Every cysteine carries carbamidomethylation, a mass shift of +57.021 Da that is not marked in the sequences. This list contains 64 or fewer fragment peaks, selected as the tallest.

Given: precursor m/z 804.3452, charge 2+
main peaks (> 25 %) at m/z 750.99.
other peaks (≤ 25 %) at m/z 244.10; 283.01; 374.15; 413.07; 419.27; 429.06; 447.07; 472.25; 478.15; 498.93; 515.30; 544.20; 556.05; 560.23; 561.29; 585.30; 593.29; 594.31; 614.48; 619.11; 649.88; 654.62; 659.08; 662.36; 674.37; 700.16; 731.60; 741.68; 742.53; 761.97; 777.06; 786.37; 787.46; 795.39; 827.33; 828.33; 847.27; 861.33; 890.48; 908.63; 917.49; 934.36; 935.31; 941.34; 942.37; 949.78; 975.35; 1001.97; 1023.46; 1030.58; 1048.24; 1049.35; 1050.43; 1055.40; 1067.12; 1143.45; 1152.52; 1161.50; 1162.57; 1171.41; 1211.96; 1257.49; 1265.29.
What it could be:
  IADFLNSFDM[+31.9898]SCR: low
Observed mass: 1606.676 Da
What each peak is: y4 = 585.30; y5 = 700.16; y7 = 934.36; y8 = 1048.24; b4 = 447.07; b5 = 560.23; b6 = 674.37; b9 = 1023.46; y9-H2O = 1143.45; b4-H2O = 429.06; a4 = 419.27; prec-H2O++ = 795.39; y7 isotope = 935.31; y8 isotope = 1049.35

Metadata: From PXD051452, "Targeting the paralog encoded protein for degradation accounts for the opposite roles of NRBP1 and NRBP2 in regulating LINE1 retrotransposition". The sample originates from Homo sapiens. Conditions of this sample: strain: MCF-7; material: cells; extract: immunoprecipitate, in-gel trypsin digest. Protease for the digest: trypsin. Fragment m/z values are accurate only to about 0.5.